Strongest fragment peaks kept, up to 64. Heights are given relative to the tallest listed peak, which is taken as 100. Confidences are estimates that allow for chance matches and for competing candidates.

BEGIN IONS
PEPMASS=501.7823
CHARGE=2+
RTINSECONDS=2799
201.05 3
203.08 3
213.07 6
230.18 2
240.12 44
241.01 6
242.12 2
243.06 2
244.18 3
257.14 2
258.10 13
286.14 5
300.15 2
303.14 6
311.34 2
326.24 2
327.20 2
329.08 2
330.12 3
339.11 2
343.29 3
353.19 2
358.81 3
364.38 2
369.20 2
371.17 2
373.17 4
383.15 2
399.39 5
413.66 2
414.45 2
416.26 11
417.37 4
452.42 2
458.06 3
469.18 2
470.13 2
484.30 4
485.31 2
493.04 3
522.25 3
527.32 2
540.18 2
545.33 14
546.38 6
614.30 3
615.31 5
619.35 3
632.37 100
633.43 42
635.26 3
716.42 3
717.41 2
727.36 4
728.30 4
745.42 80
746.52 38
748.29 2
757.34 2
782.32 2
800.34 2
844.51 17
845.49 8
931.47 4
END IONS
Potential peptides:
1. ASVLSELQR | 0.99
PTMs: none; Elemental formula: C42H75N13O15; Monoisotopic mass: 1001.5506 Da; Error: -0.5 ppm; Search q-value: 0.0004; Measured neutral mass: 1001.550 Da; Order not fixed by the main ion series: Q8-R9
Ion assignments:
y5 632.37
y6 745.42
b3-H2O 240.12
y5 iso1 633.43
y6 iso1 746.52
y7 844.51
y4 545.33
b3 258.10
y3 416.26
y7 iso1 845.49
y2 303.14
y4 iso1 546.38
y2-NH3 286.14
y5-NH3 615.31
y6-NH3 728.30
y6-H2O 727.36
y3 iso1 417.37
y8 931.47
y6²⁺ 373.17
y5-H2O 614.30
b4 371.17

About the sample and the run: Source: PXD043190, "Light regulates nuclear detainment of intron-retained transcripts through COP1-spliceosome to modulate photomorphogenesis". Sample source (organism): Arabidopsis thaliana. The sample: genotype: DCS6 overexpression (YFP tag); treatment: immunoprecipitation bait DCS6 (YFP tag). Digested with trypsin. The spectra come from Orbitrap Fusion, and fragmentation was by HCD. Expect fragment mass errors of up to 0.5 m/z.